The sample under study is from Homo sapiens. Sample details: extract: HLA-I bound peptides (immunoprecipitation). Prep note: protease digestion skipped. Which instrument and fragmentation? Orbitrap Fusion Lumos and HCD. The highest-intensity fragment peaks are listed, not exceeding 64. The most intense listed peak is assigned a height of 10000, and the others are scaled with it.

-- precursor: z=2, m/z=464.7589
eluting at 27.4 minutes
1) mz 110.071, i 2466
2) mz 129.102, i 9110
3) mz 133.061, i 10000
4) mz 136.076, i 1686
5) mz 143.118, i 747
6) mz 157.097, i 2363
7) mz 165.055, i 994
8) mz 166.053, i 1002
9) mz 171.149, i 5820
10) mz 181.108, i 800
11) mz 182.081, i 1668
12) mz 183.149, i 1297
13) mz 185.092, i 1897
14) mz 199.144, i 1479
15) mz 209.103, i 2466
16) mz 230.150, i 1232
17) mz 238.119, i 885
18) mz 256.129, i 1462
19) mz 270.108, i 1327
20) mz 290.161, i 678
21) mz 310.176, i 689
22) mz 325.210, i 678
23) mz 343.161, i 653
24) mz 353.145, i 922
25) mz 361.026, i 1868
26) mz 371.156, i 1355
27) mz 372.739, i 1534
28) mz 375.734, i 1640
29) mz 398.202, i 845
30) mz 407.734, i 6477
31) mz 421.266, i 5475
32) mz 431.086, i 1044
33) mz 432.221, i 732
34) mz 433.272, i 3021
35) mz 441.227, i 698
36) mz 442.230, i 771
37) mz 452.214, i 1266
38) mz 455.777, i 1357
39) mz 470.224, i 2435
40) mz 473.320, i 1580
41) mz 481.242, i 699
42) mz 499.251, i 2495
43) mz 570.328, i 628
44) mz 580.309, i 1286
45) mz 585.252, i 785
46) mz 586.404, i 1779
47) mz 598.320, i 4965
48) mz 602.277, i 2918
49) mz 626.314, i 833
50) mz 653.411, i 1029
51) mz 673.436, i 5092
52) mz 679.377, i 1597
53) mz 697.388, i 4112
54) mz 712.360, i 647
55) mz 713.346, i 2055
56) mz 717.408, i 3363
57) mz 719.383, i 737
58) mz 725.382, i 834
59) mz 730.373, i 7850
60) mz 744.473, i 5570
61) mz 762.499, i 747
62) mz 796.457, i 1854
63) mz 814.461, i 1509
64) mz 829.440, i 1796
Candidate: VVKPGDTVN
ID confidence: 99%
Also possible: -
PTMs: none | Molecular formula: C40H69N11O14 | Calculated mass: 927.5025 Da | Mass error: +0.8 ppm | Share of listed intensity explained: 34% | Cleavages seen: 5 of 8 | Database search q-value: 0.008 | Species: Staphylococcus aureus | Neutral mass: 927.503 Da | Order not shown by the fragments: P4-T7
What each peak is: 133.061 is y(1) | 171.149 is a(2) | 199.144 is b(2) | 270.108 is int. PGD | 290.161 is b(6)-NH3++ | 371.156 is int. PGDT | 398.202 is int. KPGD | 470.224 is int. PGDTV | 585.252 is y(6)-NH3 | 602.277 is y(6) | 679.377 is b(7)-H2O | 697.388 is b(7) | 712.360 is y(7)-H2O | 713.346 is y(7)-NH3 | 730.373 is y(7) | 796.457 is b(8) | 829.440 is y(8)